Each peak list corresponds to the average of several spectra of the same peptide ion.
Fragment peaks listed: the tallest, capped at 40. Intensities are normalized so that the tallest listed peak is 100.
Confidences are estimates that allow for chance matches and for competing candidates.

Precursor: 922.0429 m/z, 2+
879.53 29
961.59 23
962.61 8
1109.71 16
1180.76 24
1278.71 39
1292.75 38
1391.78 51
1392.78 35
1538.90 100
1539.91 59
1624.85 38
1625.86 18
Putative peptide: (itraq8)-FVDLVTEAVNK(itraq8)
Reliability: 90%
Alternative assignments: -
Modified residues: an iTRAQ 8-plex tag on the N-terminus and an iTRAQ 8-plex tag on K11
Calculated mass: 1842.0712 Da
Cleavages seen: 3 of 10
Source protein: Tripeptidyl-peptidase 2 (TPP2, F4JVN6)
Protein positions: 449-459
Order not shown by the fragments: D3-V9, N10-K11
Annotation: 1292.75: y9; 1391.78: y10; 1278.71: b9; 961.59: b6-H2O; 962.61: b6-H2O iso1

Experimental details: The sample derives from Arabidopsis thaliana. Fragmentation type: CID. Fragments were measured at unit resolution, so match them within 0.5 m/z.